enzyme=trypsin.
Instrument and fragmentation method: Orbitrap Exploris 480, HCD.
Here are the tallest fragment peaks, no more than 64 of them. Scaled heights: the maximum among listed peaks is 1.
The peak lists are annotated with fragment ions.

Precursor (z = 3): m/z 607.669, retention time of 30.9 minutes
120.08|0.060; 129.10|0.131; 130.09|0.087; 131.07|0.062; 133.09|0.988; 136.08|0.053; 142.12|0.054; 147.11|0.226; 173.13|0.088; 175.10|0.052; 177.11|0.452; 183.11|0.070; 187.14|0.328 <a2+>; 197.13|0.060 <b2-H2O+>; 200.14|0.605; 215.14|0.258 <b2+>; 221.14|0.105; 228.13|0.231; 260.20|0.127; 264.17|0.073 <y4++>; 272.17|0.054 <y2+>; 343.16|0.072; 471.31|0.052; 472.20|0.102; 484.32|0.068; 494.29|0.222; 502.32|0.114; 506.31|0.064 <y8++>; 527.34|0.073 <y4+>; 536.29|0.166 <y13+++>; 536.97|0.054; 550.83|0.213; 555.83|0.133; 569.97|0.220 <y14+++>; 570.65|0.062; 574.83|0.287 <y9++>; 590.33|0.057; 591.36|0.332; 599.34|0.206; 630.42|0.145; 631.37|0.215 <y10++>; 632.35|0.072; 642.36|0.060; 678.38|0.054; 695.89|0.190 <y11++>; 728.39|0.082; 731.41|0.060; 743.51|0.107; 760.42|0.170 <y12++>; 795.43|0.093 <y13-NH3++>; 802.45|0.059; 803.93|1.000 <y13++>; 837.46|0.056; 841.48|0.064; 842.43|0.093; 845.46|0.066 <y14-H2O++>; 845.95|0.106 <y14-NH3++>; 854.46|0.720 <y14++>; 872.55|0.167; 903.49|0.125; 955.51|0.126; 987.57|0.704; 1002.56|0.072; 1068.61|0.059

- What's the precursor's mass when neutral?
  From (m/z − 1.00728) × 3 we get 1819.985 Da.

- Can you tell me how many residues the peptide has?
  Peptide length = 15 residues.

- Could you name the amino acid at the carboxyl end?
  R = arginine.

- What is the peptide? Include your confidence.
  ITSEELHEILEVRPR, probability 99%
Likely co-fragmented peptide: NLDEIKEILK (2+), giving y1+ 147.11, b2+ 228.13, y2+ 260.20, b3+ 343.16, b4+ 472.20, y4+ 502.32, y5+ 630.42, y6+ 743.51, y7+ 872.55, b8+ 955.51, y8+ 987.57